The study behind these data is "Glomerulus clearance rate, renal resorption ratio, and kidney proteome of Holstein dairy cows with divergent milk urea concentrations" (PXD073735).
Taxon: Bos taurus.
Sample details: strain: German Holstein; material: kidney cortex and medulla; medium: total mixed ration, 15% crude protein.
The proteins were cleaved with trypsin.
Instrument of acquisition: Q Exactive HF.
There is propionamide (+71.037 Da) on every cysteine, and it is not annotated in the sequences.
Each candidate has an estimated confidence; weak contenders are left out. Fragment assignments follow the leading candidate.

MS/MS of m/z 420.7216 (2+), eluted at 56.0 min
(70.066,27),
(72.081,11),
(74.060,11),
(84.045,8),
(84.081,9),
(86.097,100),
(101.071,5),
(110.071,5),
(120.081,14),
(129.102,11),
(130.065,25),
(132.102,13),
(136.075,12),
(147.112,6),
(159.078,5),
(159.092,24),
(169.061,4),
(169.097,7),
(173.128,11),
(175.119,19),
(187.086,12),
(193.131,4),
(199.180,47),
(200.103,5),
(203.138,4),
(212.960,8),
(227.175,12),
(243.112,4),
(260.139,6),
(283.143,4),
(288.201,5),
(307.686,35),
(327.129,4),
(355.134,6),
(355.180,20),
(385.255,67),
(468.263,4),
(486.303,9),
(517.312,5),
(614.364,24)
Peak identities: 86.097 -> imm L/I, 385.255 -> y3, 70.066 -> imm P, 159.092 -> imm W, 175.119 -> y1, 74.060 -> imm T, 486.303 -> y4, 84.045 -> a1, 101.071 -> imm Q, 288.201 -> y2, 169.061 -> b2
Putative peptide: [-17.0265]-QGWTPLR (confident)
Elemental formula: C39H57N11O10
Theoretical neutral mass: 839.4290 Da
Intensity explained: 46%
Bonds covered: 5 of 6
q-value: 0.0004
Protein: Angiotensin-converting enzyme (ACE, P12820)
Residues: 913-919
Species: Bos taurus
Residues the ladder does not order: Q1-G2